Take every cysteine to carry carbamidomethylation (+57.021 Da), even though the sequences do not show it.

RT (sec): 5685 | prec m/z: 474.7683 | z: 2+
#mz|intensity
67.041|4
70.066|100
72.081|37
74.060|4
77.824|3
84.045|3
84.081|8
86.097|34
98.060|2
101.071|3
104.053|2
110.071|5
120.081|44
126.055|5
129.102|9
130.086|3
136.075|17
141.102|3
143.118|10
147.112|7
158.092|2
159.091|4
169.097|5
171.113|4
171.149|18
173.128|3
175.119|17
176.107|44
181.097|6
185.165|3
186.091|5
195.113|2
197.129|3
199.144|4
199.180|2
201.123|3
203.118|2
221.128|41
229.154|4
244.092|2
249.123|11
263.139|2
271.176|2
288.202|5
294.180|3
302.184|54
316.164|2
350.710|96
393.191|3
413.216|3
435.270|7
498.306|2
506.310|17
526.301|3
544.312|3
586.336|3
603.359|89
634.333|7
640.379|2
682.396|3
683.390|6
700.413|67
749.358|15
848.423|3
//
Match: FTPPAFIR [confident, 99%]
Theoretical neutral mass: 947.5229 Da
Precursor mass error: -0.9 ppm
Explained intensity: 70%
Species: Mus musculus
Order not fixed by the main ion series: F1-T2
Peak annotations: 70.066 = immonium P, 74.060 = immonium T, 86.097 = immonium L/I, 120.081 = immonium F, 141.102 = internal-PA-28, 158.092 = y1-17, 169.097 = internal-PA, 175.119 = y1, 195.113 = internal-PP, 221.128 = a2, 249.123 = b2, 271.176 = y2-17, 288.202 = y2, 302.184 = y5(2+), 316.164 = internal-PAF, 350.710 = y6(2+), 413.216 = internal-PPAF, 435.270 = y3, 506.310 = y4, 526.301 = internal-PPAFI, 586.336 = y5-17, 603.359 = y5, 683.390 = y6-17, 700.413 = y6

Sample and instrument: Taxonomy: Mus musculus. The study asks how loss of the adaptor protein GRB2 in microglia affects brain development and cerebrospinal fluid homeostasis. Whole brains from control (Grb2 fl/fl) mice and hydrocephalic mice with microglia-specific Grb2 deletion (Cx3cr1-Cre Grb2 fl/fl) were compared by label-free proteomics. Experimental condition: material: whole brain; genotype: wild type (Grb2 fl/fl control). The proteins underwent trypsin digestion. Instrument: Q Exactive Plus (fragmentation by HCD).